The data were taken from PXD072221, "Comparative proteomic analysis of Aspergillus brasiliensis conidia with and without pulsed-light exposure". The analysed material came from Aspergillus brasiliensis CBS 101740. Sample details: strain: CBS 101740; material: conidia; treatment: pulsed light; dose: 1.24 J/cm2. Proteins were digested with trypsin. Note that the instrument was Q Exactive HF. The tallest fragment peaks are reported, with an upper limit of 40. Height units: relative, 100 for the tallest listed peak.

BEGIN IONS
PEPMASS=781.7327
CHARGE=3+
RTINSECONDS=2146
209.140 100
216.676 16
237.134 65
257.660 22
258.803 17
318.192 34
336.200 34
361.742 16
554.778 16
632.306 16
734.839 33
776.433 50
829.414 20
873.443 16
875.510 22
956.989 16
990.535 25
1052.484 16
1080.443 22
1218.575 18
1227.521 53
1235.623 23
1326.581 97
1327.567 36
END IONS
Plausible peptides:
1) KLEDLSPSTHNMDVPNVYRK | 90%
Modifications: none | Molecular formula: C101H163N29O33S | Share of listed intensity explained: 26% | Protein's organism: Aspergillus brasiliensis | Measured neutral mass: 2342.176 Da | Order taken from the database: K1-S6, P7-H10, N11-M12, P15-K20
Peak identities: {"554.778": "b10²⁺", "734.839": "b13²⁺", "776.433": "y6", "829.414": "y14²⁺", "875.510": "y7", "990.535": "y8", "1218.575": "y10-NH3", "1235.623": "y10"}